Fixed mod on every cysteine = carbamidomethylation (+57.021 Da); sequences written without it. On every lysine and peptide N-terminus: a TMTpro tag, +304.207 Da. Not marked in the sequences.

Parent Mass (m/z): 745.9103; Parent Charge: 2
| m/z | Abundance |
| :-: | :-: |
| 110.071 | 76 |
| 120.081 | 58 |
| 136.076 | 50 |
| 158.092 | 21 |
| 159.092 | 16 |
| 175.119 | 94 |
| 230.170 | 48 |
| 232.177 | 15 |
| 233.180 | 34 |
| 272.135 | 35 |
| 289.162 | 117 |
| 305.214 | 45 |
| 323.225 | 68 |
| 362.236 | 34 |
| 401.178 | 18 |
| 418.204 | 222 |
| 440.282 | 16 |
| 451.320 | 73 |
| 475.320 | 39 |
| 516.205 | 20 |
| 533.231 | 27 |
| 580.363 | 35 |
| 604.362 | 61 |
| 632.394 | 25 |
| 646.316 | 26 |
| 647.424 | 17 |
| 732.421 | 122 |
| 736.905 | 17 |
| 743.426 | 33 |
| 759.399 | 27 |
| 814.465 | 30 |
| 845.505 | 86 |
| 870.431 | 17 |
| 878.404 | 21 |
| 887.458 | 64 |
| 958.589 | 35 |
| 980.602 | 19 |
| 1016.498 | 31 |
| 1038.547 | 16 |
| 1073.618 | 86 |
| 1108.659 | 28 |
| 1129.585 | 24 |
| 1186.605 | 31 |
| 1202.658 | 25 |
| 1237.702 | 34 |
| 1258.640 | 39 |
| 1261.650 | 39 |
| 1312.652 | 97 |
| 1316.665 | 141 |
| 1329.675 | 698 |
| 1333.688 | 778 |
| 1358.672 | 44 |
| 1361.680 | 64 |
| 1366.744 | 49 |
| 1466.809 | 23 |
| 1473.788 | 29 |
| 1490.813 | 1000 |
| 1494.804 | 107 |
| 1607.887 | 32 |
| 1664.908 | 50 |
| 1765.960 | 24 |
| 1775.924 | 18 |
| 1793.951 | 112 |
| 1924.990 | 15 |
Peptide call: GLEQLLDENR (99%)
Elemental formula: C57[13C]7H108N16[15N]2O22
Theoretical neutral mass: 1489.8061 Da
Explained intensity: 42%
Backbone bonds with an ion: 9 of 9
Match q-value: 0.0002
Neutral mass: 1489.806 Da
What each peak is: 175.119: y1, 289.162: y2, 418.204: y3, 533.231: y4, 646.316: y5, 759.399: y6, 887.458: y7, 1016.498: y8, 1129.585: y9, 362.236: b1, 475.320: b2, 604.362: b3, 732.421: b4, 845.505: b5, 958.589: b6, 1073.618: b7, 1202.658: b8, 158.092: y1-NH3, 272.135: y2-NH3, 401.178: y3-NH3, 516.205: y4-NH3, 870.431: y7-NH3, 736.905: precursor-H2O++, 1490.813: precursor, 305.214: cleaved tag

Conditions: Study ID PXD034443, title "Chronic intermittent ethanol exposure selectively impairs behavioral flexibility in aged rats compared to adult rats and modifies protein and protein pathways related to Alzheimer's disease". Material from Rattus norvegicus was analysed. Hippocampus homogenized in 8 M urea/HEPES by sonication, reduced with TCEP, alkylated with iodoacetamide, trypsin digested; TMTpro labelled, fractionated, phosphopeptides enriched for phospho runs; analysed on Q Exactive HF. Conditions of this sample: material: hippocampus; time: aged (70 weeks old at start); tmt mix: ethanol gavage and water gavage rats; fraction: 20. Protein cleavage by trypsin. Mass spectrometer used: Q Exactive HF.